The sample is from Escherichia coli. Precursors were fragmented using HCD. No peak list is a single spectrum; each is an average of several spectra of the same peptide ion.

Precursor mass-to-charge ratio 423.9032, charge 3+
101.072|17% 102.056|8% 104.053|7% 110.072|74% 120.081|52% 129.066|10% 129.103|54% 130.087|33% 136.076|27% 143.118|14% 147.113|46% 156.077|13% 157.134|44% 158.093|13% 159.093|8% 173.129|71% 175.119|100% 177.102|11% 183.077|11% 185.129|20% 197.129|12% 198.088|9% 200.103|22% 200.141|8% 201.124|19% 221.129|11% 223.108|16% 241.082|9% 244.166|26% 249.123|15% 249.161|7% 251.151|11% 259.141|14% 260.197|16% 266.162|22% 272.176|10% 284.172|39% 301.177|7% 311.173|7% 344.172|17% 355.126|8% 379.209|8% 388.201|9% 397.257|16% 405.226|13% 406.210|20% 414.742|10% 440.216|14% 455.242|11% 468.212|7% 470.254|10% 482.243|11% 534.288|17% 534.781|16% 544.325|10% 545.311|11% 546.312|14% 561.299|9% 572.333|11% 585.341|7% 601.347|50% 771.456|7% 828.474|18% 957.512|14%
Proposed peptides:
- LAQEGGIGFIHK (confidence 99%)
Modified residues: none
Bonds covered: 9 of 11
Protein: Inosine-5'-monophosphate dehydrogenase (guaB, P0ADG7)
Protein's organism: Escherichia coli
Order not shown by the fragments: L1-A2, G6-I7
Peak assignments: immonium Q 101.072, immonium E 102.056, immonium H 110.072, immonium F 120.081, y1-H2O 129.103, y1-NH3 130.087, y1 147.113, a2 157.134, b2 185.129, y2-H2O 266.162, y2 284.172, y5++ 301.177, y3 397.257, y8++ 414.742, int. GFIH 455.242, y9-H2O++ 470.254, y10-H2O++ 534.288, y10-NH3++ 534.781, y4 544.325, y5 601.347, y7 771.456, y8 828.474, y9 957.512